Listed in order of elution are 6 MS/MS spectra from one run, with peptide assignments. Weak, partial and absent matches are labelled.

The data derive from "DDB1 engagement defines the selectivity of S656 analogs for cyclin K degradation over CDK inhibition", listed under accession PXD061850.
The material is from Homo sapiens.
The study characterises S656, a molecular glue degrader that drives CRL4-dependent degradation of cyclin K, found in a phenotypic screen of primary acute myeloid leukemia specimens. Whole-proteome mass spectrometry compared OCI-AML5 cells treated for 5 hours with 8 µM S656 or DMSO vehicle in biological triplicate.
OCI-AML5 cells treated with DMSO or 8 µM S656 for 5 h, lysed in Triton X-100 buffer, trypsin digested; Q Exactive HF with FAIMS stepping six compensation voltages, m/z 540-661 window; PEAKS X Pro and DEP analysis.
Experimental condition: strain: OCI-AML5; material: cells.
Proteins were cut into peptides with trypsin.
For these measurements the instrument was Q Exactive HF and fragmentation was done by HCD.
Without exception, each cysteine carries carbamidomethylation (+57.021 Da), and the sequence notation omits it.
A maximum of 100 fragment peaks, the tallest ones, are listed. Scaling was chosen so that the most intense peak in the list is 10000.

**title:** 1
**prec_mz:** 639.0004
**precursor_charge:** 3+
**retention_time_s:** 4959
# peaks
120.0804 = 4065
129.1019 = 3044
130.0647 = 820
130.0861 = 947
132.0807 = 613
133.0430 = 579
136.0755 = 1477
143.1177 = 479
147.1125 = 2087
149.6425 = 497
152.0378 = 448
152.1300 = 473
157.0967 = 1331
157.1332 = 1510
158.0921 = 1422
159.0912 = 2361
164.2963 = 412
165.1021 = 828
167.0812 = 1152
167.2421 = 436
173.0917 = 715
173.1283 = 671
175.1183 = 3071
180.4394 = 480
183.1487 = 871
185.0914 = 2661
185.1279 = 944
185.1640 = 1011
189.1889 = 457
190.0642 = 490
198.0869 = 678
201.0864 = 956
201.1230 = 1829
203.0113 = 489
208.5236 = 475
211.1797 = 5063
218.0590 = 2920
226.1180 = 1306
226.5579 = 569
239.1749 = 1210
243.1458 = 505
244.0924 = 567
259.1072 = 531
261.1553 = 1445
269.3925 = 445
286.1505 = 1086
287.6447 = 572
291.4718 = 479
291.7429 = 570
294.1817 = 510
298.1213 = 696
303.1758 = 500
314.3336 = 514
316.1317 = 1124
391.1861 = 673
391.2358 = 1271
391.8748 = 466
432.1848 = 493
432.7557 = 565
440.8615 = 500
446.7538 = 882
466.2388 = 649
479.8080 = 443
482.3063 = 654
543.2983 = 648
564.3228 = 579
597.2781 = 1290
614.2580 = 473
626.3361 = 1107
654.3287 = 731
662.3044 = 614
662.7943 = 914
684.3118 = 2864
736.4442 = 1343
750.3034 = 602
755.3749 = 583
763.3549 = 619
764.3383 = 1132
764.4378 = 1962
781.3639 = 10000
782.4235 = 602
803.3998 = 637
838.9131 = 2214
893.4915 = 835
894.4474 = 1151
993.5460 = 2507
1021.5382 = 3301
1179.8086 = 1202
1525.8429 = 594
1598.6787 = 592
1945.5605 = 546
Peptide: (+26)-VLSRPNAQELPSMYQR - 0.80
Ions assigned:
175.1183	y1
303.1758	y2
466.2388	y3
597.2781	y4
684.3118	y5
781.3639	y6
391.1861	y6^2
894.4474	y7
838.9131	y14^2
239.1749	b2
482.3063	b4
764.4378	b7
446.7538	b8^2
1021.5382	b9
158.0921	y1-17
286.1505	y2-17
763.3549	y6-18
764.3383	y6-17
211.1797	a2
736.4442	a7
993.5460	a9
298.1213	int(PSM-18)
316.1317	int(PSM)
136.0755	imm. Y

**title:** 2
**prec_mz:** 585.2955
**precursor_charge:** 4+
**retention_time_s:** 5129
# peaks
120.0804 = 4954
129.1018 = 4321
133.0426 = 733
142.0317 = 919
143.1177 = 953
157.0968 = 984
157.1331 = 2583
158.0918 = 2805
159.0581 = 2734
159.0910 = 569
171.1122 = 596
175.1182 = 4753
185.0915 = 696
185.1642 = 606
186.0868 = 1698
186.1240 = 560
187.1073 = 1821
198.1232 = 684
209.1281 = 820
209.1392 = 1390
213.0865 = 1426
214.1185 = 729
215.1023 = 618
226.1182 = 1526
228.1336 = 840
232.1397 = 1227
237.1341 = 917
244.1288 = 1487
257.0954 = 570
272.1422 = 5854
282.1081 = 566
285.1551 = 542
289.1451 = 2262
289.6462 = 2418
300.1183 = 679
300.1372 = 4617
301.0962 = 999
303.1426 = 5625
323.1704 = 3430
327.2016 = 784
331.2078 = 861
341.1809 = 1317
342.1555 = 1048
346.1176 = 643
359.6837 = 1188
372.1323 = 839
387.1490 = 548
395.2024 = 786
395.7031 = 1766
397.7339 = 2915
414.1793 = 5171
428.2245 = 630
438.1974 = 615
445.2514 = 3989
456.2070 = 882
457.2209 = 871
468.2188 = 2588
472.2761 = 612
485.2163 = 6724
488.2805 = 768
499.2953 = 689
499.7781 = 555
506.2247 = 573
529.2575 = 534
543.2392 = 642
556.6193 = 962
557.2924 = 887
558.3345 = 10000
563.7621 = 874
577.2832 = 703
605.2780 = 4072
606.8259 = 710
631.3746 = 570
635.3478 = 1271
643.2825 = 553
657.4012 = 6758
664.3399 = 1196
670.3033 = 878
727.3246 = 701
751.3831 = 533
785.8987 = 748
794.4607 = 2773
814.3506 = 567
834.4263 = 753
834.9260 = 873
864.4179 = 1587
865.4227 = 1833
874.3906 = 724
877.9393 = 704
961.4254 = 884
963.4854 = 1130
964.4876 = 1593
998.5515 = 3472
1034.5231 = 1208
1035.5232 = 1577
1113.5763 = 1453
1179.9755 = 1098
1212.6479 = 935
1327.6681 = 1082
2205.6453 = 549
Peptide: (+26)-ICNAVSPDKDVDGFHVINVGR - 0.90
PTMs: an acetaldehyde adduct on the N-terminus
Monoisotopic mass: 2337.1536 Da
Cleavages seen: 17 of 20
Protein match: Bifunctional methylenetetrahydrofolate dehydrogenase/cyclohydrolase, mitochondrial (MTHFD2, P13995)
Order not fixed by the main ion series: I1-C2, D8-K9, G13-F14
Ions assigned:
175.1182	y1
232.1397	y2
331.2078	y3
445.2514	y4
558.3345	y5
657.4012	y6
794.4607	y7
397.7339	y7^2
998.5515	y9
499.7781	y9^2
1113.5763	y10
557.2924	y10^2
1212.6479	y11
606.8259	y11^2
1327.6681	y12
664.3399	y12^2
785.8987	y14^2
834.4263	y15^2
556.6193	y15^3
877.9393	y16^2
300.1372	b2
414.1793	b3
485.2163	b4
563.7621	b10^2
158.0918	y1-17
428.2245	y4-17
272.1422	a2
457.2209	a4
129.1018	int(VG-28)
143.1177	int(AV-28)
157.0968	int(VG)
171.1122	int(AV)
185.0915	int(SP)
186.0868	int(NA)
186.1240	int(NV-28)
187.1073	int(VS)
209.1392	int(HV-28)
213.0865	int(PD)
214.1185	int(NV)
215.1023	int(DV)
228.1336	int(IN)
237.1341	int(HV)
244.1288	int(DK)
282.1081	int(SPD-18)
285.1551	int(NAV)
300.1183	int(SPD)
327.2016	int(VIN)
341.1809	int(PDK)
342.1555	int(GFH)
346.1176	int(CNA)
387.1490	int(DVDG)
456.2070	int(PDKD)
670.3033	int(PDKDVD)
120.0804	imm. F
133.0426	imm. C(cam)
834.9260	y15^2 iso1

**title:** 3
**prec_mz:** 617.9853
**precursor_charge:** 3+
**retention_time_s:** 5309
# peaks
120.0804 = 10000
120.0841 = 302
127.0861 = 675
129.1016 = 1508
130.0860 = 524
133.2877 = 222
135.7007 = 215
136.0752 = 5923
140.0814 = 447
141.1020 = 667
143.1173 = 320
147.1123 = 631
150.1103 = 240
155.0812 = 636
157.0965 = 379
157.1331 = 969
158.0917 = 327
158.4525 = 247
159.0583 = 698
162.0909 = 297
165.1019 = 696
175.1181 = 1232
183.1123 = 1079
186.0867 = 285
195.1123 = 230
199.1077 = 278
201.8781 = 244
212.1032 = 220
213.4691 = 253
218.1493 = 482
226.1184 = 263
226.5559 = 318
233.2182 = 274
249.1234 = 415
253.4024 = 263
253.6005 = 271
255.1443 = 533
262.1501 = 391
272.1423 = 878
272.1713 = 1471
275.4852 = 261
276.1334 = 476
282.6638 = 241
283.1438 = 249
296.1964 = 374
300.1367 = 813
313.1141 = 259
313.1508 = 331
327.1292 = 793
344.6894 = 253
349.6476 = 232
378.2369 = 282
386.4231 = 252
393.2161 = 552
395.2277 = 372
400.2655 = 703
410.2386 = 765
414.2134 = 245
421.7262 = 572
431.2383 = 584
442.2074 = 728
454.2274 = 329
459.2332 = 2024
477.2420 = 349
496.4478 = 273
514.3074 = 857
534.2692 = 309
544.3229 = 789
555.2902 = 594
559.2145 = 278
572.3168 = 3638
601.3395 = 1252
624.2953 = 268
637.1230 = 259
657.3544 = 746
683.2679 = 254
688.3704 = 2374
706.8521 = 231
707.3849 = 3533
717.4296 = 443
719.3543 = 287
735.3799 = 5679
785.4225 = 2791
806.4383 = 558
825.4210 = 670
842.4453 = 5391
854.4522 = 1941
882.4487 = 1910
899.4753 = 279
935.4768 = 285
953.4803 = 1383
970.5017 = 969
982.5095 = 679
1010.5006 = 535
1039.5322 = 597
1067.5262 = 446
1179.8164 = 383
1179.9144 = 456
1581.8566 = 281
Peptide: (+26)-RFELYFQGPSSNKPR - 0.85
PTMs: an acetaldehyde adduct on the N-terminus
Monoisotopic mass: 1850.9428 Da
Cleavages seen: 12 of 14
Protein match: DNA replication licensing factor MCM7 (MCM7, P33993)
Order not fixed by the main ion series: R1-E3
Ions assigned:
175.1181	y1
272.1713	y2
400.2655	y3
514.3074	y4
601.3395	y5
688.3704	y6
344.6894	y6^2
785.4225	y7
393.2161	y7^2
842.4453	y8
421.7262	y8^2
970.5017	y9
459.2332	b3
572.3168	b4
735.3799	b5
882.4487	b6
1010.5006	b7
1067.5262	b8
534.2692	b8^2
158.0917	y1-17
255.1443	y2-17
825.4210	y8-17
953.4803	y9-17
477.2420	y9-17^2
442.2074	b3-17
555.2902	b4-17
431.2383	a3
544.3229	a4
707.3849	a5
854.4522	a6
982.5095	a7
1039.5322	a8
127.0861	int(GP-28)
155.0812	int(GP)
186.0867	int(QG)
276.1334	int(FQ)
120.0804	imm. F
136.0752	imm. Y

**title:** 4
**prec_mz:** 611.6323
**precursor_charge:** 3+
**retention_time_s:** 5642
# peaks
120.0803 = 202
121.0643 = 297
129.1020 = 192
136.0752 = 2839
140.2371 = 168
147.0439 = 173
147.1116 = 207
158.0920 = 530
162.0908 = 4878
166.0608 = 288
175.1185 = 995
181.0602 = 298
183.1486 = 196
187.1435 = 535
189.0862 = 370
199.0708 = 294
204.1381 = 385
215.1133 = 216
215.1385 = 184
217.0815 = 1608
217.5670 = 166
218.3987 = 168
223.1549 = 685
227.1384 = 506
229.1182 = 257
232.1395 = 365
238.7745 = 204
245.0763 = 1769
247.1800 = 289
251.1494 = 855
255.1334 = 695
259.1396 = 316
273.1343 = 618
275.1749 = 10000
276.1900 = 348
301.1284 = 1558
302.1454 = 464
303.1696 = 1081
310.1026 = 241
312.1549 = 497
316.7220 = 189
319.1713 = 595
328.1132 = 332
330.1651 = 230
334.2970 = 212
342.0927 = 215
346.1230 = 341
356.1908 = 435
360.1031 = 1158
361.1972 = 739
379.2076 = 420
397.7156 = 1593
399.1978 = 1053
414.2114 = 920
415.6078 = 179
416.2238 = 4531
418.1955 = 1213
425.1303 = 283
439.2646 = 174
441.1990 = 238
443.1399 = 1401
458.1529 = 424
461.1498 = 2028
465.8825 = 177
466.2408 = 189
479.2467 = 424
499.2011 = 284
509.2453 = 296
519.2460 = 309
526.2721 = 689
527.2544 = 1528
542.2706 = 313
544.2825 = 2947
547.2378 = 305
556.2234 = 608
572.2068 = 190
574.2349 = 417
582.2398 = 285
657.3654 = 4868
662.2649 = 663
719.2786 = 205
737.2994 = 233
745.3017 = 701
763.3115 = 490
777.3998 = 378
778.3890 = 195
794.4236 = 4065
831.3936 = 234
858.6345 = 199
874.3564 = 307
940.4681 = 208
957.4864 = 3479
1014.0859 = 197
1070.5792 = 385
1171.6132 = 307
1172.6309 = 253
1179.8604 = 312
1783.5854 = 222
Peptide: (+26)-YLDEDTIYHLQPSGR - 0.90
PTMs: an acetaldehyde adduct on the N-terminus
Monoisotopic mass: 1831.8741 Da
Cleavages seen: 13 of 14
Protein match: S-adenosylmethionine synthase isoform type-2 (MAT2A, P31153)
Order not fixed by the main ion series: Y1-L2
Ions assigned:
175.1185	y1
232.1395	y2
319.1713	y3
416.2238	y4
544.2825	y5
657.3654	y6
794.4236	y7
397.7156	y7^2
957.4864	y8
479.2467	y8^2
1070.5792	y9
1171.6132	y10
303.1696	b2
418.1955	b3
547.2378	b4
662.2649	b5
763.3115	b6
158.0920	y1-17
215.1133	y2-17
302.1454	y3-17
399.1978	y4-17
526.2721	y5-18
527.2544	y5-17
777.3998	y7-17
940.4681	y8-17
745.3017	b6-18
162.0908	a1
275.1749	a2
519.2460	a4
187.1435	int(TI-28)
189.0862	int(DT-28)
199.0708	int(DT-18)
215.1385	int(TI)
217.0815	int(DT)
223.1549	int(HL-28)
229.1182	int(LD)
245.0763	int(DE)
251.1494	int(HL)
273.1343	int(YH-28)
301.1284	int(YH)
312.1549	int(DTI-18)
328.1132	int(EDT-18)
330.1651	int(DTI)
342.0927	int(DED-18)
346.1230	int(EDT)
360.1031	int(DED)
379.2076	int(HLQ)
414.2114	int(IYH)
461.1498	int(DEDT)
542.2706	int(YHLQ)
136.0752	imm. Y

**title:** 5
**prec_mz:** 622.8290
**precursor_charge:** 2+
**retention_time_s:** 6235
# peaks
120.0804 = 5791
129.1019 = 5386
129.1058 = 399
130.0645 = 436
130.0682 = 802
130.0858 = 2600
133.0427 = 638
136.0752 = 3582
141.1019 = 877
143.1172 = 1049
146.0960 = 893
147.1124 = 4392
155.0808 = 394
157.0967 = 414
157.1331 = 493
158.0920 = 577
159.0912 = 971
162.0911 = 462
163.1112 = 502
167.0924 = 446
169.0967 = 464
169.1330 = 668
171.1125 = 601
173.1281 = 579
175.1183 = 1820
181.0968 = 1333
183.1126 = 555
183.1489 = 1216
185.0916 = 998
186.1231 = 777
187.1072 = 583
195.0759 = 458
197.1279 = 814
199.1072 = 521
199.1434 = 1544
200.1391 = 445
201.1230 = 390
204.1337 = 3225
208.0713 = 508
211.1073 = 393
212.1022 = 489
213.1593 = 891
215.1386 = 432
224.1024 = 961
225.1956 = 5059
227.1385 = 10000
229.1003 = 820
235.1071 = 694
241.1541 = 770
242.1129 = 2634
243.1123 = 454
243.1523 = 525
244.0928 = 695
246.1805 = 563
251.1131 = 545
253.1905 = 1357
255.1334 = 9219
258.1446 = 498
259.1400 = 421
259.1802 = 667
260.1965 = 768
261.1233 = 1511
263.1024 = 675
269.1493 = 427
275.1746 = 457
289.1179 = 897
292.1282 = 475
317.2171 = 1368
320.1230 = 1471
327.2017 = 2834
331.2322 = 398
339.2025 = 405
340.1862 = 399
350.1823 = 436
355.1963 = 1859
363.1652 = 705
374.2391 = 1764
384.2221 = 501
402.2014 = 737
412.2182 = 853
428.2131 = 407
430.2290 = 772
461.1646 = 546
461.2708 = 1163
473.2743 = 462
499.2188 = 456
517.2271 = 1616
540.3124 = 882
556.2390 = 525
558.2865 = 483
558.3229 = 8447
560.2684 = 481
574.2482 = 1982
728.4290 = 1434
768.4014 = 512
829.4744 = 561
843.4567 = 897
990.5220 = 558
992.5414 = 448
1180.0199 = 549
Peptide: (+26)-LDFDGLPSGIGK - 0.90
PTMs: an acetaldehyde adduct on the N-terminus
Monoisotopic mass: 1243.6449 Da
Cleavages seen: 10 of 11
Protein match: Protein flightless-1 homolog (FLII, Q13045)
Order not fixed by the main ion series: L1-D2
Ions assigned:
147.1124	y1
204.1337	y2
317.2171	y3
374.2391	y4
461.2708	y5
558.3229	y6
728.4290	y8
843.4567	y9
990.5220	y10
255.1334	b2
402.2014	b3
517.2271	b4
574.2482	b5
129.1019	y1-18
130.0858	y1-17
186.1231	y2-18
187.1072	y2-17
540.3124	y6-18
327.2017	y7-18^2
499.2188	b4-18
556.2390	b5-18
227.1385	a2
143.1172	int(GL-28)
157.0967	int(PS-28)
171.1125	int(GL)
185.0916	int(PS)
224.1024	int(PSG-18)
235.1071	int(DF-28)
242.1129	int(PSG)
258.1446	int(SGI)
263.1024	int(DF)
320.1230	int(FDG)
355.1963	int(GLPS)
412.2182	int(PSGIG)
120.0804	imm. F

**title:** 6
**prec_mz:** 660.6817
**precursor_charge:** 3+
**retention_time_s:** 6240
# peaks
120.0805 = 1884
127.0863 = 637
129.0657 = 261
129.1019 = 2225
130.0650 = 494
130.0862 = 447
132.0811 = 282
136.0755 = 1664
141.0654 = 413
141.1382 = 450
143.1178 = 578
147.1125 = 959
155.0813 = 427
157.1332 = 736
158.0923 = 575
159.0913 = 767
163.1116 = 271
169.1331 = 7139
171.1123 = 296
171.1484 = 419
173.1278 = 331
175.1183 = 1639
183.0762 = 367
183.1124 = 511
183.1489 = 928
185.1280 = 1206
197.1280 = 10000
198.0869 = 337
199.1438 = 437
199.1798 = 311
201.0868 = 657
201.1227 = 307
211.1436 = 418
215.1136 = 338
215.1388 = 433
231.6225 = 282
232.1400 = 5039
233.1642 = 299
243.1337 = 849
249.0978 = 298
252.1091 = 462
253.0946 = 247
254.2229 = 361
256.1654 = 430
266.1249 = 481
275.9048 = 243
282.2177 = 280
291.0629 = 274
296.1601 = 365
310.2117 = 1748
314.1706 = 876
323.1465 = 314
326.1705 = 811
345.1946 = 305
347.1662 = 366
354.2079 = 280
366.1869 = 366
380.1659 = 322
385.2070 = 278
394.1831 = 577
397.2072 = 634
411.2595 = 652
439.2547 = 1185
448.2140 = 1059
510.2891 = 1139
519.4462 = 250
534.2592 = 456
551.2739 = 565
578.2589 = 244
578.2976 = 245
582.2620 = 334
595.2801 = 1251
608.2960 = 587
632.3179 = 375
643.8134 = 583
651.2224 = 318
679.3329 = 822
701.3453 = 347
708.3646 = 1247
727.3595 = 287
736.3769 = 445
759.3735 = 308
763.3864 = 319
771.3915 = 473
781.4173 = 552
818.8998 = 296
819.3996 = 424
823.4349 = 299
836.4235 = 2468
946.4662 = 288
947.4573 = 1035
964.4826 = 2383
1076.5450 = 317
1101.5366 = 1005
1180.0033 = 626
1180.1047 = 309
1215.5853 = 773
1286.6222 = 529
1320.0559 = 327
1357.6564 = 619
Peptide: (+26)-LGLEALAANHQQLFTDGR - 0.90
PTMs: an acetaldehyde adduct on the N-terminus
Monoisotopic mass: 1979.0225 Da
Cleavages seen: 16 of 17
Protein match: Tyrosine--tRNA ligase, mitochondrial (YARS2, Q9Y2Z4)
Order not fixed by the main ion series: L1-G2
Ions assigned:
175.1183	y1
232.1400	y2
347.1662	y3
448.2140	y4
595.2801	y5
708.3646	y6
836.4235	y7
964.4826	y8
1101.5366	y9
551.2739	y9^2
1215.5853	y10
608.2960	y10^2
1286.6222	y11
643.8134	y11^2
1357.6564	y12
679.3329	y12^2
771.3915	y14^2
197.1280	b2
310.2117	b3
439.2547	b4
510.2891	b5
158.0923	y1-17
215.1136	y2-17
578.2589	y5-17
819.3996	y7-17
946.4662	y8-18
947.4573	y8-17
727.3595	y13-17^2
169.1331	a2
282.2177	a3
411.2595	a4
143.1178	int(GL-28)
157.1332	int(AL-28)
171.1123	int(GL)
183.0762	int(EA-18)
185.1280	int(AL)
201.0868	int(EA)
215.1388	int(LE-28)
243.1337	int(LE)
252.1091	int(NH)
256.1654	int(ALA)
266.1249	int(HQ)
296.1601	int(LEA-18)
314.1706	int(LEA)
323.1465	int(ANH)
380.1659	int(NHQ)
385.2070	int(EALA)
394.1831	int(HQQ)
120.0805	imm. F